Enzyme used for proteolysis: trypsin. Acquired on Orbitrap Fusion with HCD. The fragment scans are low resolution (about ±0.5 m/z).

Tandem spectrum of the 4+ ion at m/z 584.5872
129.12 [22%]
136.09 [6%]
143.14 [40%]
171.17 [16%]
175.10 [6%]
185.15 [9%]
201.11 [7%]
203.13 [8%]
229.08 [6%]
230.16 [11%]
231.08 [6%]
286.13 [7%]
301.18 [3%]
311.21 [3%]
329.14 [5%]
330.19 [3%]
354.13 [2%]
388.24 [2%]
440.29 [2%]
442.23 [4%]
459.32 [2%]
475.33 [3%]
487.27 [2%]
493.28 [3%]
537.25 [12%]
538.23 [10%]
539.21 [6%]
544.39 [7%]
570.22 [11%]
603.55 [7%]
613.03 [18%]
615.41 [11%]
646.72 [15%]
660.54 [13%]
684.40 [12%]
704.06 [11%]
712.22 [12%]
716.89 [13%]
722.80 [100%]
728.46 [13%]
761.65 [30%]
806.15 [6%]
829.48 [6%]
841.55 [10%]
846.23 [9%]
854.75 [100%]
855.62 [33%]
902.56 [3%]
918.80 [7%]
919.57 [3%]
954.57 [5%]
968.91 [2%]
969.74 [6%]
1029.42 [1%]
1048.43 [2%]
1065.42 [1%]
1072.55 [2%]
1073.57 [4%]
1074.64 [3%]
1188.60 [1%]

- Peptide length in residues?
  Length: 20 residues.

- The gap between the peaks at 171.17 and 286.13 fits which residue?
  It works out to 114.96, which fits aspartate (D) (residue mass 115.03).

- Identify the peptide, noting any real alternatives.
  AVDLTKPYQNQQLPVRVPLR
Reliability: 99%

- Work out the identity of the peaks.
  722.80 y18(3+) | 854.75 y14(2+) | 143.14 a2 | 613.03 y15(3+) | 171.17 b2 | 646.72 y16(3+) | 660.54 y11(2+) | 684.40 y17(3+) | 570.22 y14(3+) | 603.55 y10(2+) | 286.13 b3 | 918.80 y15(2+) | 806.15 y13(2+) | 136.09 imm. Y | 175.10 y1 | 475.33 y8(2+) | 968.91 y16(2+)

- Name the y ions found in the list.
  y1, y8, y10, y11, y13, y14, y15, y16, y17 and y18.

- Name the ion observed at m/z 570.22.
  The peak at m/z 570.22 belongs to y14(3+), i.e. the last 14 residues (PYQNQQLPVRVPLR), charge 3+.

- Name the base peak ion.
  m/z 722.80 represents y18(3+), namely the last 18 residues (DLTKPYQNQQLPVRVPLR), charge 3+.